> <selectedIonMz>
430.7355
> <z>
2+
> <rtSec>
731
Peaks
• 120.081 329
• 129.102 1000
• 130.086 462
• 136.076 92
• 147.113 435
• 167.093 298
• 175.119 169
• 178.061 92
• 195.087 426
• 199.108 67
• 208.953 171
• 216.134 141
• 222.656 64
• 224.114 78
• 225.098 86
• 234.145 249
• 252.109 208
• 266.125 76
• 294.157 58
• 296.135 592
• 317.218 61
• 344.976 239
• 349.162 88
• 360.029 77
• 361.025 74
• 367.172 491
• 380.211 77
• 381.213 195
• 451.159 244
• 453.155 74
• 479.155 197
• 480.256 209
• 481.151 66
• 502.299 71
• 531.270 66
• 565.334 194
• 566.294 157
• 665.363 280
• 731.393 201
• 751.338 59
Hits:
* TH[+57.0215]AIFSK | 75%
* other | 25%
Labelled peaks:
- y1-18, 129.102
- b2, 296.135
- b3, 367.172
- y1-17, 130.086
- y1, 147.113
- Imm-F, 120.081
- y2, 234.145
- b4, 480.256
- y3, 381.213
- y5, 565.334
- y2-18, 216.134
- b3-18, 349.162
- y6(2+), 380.211
- int H[+57.0215]A, 266.125

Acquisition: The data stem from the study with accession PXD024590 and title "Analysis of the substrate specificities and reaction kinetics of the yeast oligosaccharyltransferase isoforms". Sample species: Saccharomyces cerevisiae. Experimental condition: strain: BY4742 derivative; material: purified oligosaccharyltransferase complex; genotype: OST3 complex only (ost6 deletion, OST3 overexpression, OST4-1D4 tag); extract: tryptic peptides, EndoH deglycosylated. Peptides were generated by digestion with trypsin. The mass spectrometer used was Q Exactive, with HCD as the fragmentation method.